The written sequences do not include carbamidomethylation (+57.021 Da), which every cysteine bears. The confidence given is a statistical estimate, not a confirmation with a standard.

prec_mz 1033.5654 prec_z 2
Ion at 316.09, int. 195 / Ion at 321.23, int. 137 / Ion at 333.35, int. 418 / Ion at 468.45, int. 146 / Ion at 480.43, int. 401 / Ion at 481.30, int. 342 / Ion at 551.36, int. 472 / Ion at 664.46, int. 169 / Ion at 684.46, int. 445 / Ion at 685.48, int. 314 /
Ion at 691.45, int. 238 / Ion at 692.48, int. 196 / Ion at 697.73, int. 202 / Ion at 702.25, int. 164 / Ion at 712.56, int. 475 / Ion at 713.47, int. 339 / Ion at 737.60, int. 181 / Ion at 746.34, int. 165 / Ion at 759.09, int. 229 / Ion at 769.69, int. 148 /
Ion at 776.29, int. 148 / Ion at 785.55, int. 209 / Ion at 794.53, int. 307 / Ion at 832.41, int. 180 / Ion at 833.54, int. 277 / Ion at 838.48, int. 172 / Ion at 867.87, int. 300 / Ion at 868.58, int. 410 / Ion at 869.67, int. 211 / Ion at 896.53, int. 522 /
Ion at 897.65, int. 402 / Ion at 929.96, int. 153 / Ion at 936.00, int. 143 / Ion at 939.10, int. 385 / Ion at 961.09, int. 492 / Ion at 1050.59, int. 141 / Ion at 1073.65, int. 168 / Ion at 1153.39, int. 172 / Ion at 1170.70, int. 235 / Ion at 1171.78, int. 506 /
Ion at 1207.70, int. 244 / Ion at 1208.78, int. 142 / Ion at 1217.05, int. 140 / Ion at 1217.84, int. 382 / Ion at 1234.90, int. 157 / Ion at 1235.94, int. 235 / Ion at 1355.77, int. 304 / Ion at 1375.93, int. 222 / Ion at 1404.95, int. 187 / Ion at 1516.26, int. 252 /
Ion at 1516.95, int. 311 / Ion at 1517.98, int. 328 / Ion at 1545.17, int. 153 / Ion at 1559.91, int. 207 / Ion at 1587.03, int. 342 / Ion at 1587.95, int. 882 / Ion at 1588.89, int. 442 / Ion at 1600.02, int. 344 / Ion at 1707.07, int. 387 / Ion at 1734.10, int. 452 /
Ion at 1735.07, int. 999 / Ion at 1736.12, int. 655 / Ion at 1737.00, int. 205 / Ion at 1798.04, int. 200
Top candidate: LRPTPFPSPGPSPALAFWK 0.99
Modified residues: none | Elemental formula: C101H148N24O23 | Calculated monoisotopic mass: 2065.1149 Da | Precursor mass error: +0.6 ppm | Backbone bonds with an ion: 10 of 18 | Residues the ladder does not order: L1-T4, P5-F6, P7-S8, P11-S12, P13-A14, W18-K19
Peak annotations:
- y2+ +WK, 333.35
- y3+ +F, 480.43
- y4+ +A, 551.36
- y5+ +L, 664.46
- y10+, 1073.65
- y11+ +P, 1170.70
- b4+, 468.45
- b6+ +PF, 712.56
- b8+ +PS, 896.53
- b10+ +PG, 1050.59
- b12+ +PS, 1234.90
- b14++ +PA, 702.25
- b16+ +LA, 1587.03
- b17+ +F, 1734.10
- b17++, 867.87

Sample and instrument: The sample comes from Sus scrofa domesticus. The digestion used trypsin. Fragmentation by CID; spectra measured on LTQ Orbitrap Velos. Expect fragment mass errors of up to 0.5 m/z.